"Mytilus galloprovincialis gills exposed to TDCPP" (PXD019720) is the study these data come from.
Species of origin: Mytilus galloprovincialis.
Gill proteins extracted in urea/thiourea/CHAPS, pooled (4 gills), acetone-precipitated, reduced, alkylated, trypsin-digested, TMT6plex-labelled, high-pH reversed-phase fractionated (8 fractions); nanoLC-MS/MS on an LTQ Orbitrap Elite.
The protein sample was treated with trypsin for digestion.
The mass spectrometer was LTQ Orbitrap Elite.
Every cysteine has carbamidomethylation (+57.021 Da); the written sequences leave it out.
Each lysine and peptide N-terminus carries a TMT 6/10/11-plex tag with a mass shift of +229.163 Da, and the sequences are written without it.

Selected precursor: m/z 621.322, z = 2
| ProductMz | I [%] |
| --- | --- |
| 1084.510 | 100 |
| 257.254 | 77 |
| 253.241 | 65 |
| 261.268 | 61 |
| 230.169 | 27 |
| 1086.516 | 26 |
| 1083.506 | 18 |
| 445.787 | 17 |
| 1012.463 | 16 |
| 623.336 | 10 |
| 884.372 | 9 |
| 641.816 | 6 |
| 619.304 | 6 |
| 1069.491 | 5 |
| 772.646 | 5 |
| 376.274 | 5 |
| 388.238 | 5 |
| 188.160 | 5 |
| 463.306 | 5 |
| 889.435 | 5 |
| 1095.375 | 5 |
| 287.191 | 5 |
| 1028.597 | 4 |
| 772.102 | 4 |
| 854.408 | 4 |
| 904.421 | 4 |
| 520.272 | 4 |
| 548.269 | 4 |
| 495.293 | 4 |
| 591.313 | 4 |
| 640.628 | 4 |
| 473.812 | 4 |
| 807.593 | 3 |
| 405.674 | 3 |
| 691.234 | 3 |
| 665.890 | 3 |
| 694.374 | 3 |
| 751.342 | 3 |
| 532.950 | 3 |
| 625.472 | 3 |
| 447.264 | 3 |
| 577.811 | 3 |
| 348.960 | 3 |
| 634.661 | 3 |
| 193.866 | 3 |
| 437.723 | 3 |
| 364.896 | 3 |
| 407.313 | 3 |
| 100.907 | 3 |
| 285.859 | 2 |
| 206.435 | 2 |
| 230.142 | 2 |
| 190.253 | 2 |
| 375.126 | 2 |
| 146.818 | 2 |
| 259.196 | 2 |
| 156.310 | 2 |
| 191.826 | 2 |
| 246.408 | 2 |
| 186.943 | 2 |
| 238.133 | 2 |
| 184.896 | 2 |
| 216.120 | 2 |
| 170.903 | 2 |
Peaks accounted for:
* 230.169 = tag ion
* 259.196 = a1
* 287.191 = b1
* 376.274 = y1
* 388.238 = b2
* 463.306 = y2
* 520.272 = a3
* 548.269 = b3
* 591.313 = a4
* 619.304 = b4
* 623.336 = y3
* 694.374 = y4
* 854.408 = y5
Putative peptide: GTCACSK 90%
Molecular formula: C44[13C]8H90N12[15N]2O16S2 | Backbone bonds with an ion: 6 of 6 | Taxon: Mytilus galloprovincialis | Precursor neutral mass: 1240.629 Da | Residues the ladder does not order: none